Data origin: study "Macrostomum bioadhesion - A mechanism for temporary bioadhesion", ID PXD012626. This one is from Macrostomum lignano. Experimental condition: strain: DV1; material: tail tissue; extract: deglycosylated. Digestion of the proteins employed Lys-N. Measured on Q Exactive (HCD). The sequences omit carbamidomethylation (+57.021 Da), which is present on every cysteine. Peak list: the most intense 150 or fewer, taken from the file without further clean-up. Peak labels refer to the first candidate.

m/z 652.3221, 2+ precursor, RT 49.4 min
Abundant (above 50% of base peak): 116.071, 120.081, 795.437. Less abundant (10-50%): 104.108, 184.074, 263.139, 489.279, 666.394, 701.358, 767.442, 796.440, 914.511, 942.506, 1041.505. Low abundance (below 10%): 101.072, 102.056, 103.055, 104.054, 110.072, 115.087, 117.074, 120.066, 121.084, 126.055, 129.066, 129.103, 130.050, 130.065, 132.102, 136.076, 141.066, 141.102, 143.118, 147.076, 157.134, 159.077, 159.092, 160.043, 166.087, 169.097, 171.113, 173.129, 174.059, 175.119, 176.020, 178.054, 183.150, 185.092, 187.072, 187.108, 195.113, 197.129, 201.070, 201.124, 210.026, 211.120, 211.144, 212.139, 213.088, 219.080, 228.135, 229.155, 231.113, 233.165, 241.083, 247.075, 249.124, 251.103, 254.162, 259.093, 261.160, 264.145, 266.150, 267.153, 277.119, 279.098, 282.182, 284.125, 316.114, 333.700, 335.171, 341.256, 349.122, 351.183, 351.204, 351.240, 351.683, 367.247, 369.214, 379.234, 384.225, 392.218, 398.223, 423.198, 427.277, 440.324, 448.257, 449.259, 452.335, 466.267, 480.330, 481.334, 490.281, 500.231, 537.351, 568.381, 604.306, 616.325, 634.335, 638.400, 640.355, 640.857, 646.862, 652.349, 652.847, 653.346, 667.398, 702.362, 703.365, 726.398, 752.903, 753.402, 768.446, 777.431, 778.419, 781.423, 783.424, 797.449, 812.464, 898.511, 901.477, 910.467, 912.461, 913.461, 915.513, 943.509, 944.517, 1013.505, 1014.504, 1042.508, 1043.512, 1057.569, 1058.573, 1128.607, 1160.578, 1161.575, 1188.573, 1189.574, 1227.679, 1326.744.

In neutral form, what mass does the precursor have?
Evaluating 2 × (m/z − 1.00728) gives 1302.630 Da.

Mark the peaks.
y1 = 116.071, y2 = 263.139, y9 = 1057.569, b2 = 247.075, b4 = 500.231, b6 = 726.398, b7 = 783.424, b8 = 912.461, b9 = 1041.505, b10 = 1188.573, y8-H2O = 942.506, a2 = 219.080, a9 = 1013.505, a10 = 1160.578, int. LG-CO = 143.118, int. GE-CO = 159.077, int. LG = 171.113, int. DP-CO = 185.092, int. GE = 187.072, int. DP = 213.088, int. EE-H2O = 241.083, int. EF-CO = 249.124, int. PR = 254.162, int. EE = 259.093, int. EF = 277.119, int. GEE = 316.114, int. PRL = 367.247, int. PRLL = 480.330, int. PRLLG = 537.351, int. PRLLGE = 666.394, Imm-E = 102.056, Imm-M = 104.054, Imm-F = 120.081, y1+i = 117.074, Imm-F+i = 121.084, y2+i = 264.145, int. PRLL+i = 481.334, int. PRLLGE+i = 667.398, b8+i = 913.461, y8-H2O+i = 943.509, y8-H2O+2i = 944.517, a9+i = 1014.504, b9+i = 1042.508, b9+2i = 1043.512, y9+i = 1058.573, a10+i = 1161.575, b10+i = 1189.574

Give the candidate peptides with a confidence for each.
MDPRLLGEEFP
Estimated confidence: near certain, 99%

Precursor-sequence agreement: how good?
Calculated m/z: 652.3212; error: +1.4 ppm.

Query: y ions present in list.
y1, y2 and y9.